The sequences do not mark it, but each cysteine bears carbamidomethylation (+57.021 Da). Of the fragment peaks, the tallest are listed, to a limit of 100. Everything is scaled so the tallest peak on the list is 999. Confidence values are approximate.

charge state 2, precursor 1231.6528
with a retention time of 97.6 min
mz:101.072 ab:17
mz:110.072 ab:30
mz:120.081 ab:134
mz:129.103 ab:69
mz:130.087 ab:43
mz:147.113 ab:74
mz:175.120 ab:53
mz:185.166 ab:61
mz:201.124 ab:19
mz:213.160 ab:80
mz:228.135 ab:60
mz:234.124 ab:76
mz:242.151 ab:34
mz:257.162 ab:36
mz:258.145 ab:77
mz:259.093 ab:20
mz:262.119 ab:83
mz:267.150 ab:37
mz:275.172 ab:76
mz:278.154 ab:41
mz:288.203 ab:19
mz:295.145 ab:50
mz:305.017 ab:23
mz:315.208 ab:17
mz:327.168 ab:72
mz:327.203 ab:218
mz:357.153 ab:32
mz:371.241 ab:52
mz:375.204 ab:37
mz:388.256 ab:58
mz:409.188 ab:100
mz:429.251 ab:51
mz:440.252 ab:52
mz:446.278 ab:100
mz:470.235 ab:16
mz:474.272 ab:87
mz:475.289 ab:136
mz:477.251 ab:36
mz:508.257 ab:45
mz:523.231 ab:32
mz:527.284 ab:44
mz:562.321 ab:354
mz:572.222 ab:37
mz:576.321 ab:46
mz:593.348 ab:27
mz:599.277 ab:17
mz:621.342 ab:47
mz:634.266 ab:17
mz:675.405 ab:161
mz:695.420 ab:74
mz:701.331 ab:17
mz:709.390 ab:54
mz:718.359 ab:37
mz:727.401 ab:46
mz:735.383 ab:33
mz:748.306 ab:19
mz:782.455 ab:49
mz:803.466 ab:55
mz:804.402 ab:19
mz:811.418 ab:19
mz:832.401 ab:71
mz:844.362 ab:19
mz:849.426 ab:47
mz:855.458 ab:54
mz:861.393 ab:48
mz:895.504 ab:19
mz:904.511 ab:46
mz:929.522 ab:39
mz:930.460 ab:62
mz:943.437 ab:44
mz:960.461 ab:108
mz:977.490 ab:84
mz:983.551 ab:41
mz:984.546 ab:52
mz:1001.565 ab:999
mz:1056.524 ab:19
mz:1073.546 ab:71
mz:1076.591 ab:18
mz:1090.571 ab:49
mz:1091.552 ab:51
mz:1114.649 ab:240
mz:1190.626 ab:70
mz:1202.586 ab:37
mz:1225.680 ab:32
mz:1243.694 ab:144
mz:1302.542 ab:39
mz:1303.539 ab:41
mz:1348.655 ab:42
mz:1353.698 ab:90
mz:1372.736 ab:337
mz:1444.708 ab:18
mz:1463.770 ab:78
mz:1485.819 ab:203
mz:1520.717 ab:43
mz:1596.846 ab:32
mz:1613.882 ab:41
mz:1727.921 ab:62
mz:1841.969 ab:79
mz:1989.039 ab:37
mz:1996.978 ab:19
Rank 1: VLNFFNNQIEELPTQISSLQK (confident)
Elemental formula: C111H176N28O35
Share of listed intensity explained: 79%
Protein's organism: Homo sapiens
Precursor neutral mass: 2461.291 Da
Stretches of unproven order: V1-L2
Assignments:
| m/z | ion |
|---|---|
| 101.072 | imm(Q) |
| 120.081 | imm(F) |
| 129.103 | y1-18 |
| 130.087 | y1-17 |
| 147.113 | y1 |
| 185.166 | a2 |
| 201.124 | int. IS |
| 213.160 | b2 |
| 228.135 | int. LN |
| 234.124 | int. NF-28 |
| 242.151 | int. QI |
| 257.162 | y2-18 |
| 258.145 | y2-17 |
| 259.093 | int. EE |
| 262.119 | int. NF |
| 267.150 | int. FF-28 |
| 275.172 | y2 |
| 295.145 | int. FF |
| 327.168 | int. PTQ |
| 327.203 | b3 |
| 357.153 | int. NNQ |
| 375.204 | int. LNF |
| 388.256 | y3 |
| 409.188 | int. NFF |
| 440.252 | int. LPTQ |
| 446.278 | a4 |
| 470.235 | int. NNQI |
| 474.272 | b4 |
| 475.289 | y4 |
| 523.231 | int. NFFN |
| 527.284 | int. PTQIS |
| 562.321 | y5 |
| 593.348 | a5 |
| 621.342 | b5 |
| 675.405 | y6 |
| 718.359 | b6-17 |
| 735.383 | b6 |
| 803.466 | y7 |
| 832.401 | b7-17 |
| 849.426 | b7 |
| 855.458 | y15-18^2+ |
| 904.511 | y8 |
| 960.461 | b8-17 |
| 977.490 | b8 |
| 983.551 | y9-18 |
| 984.546 | y9-17 |
| 1001.565 | y9 |
| 1073.546 | b9-17 |
| 1090.571 | b9 |
| 1114.649 | y10 |
| 1202.586 | b10-17 |
| 1225.680 | y11-18 |
| 1243.694 | y11 |
| 1348.655 | b11 |
| 1372.736 | y12 |
| 1444.708 | b12-17 |
| 1485.819 | y13 |
| 1596.846 | y14-17 |
| 1613.882 | y14 |
| 1727.921 | y15 |
| 1841.969 | y16 |
| 1989.039 | y17 |

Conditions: The sample was taken from Homo sapiens. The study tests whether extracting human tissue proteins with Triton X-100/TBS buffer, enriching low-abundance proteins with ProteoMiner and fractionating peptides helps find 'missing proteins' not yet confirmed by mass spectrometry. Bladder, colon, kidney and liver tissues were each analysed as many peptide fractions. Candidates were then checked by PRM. The sample: material: kidney tissue; method: LC-MS/MS, Q Exactive HF. Which fragmentation method? HCD.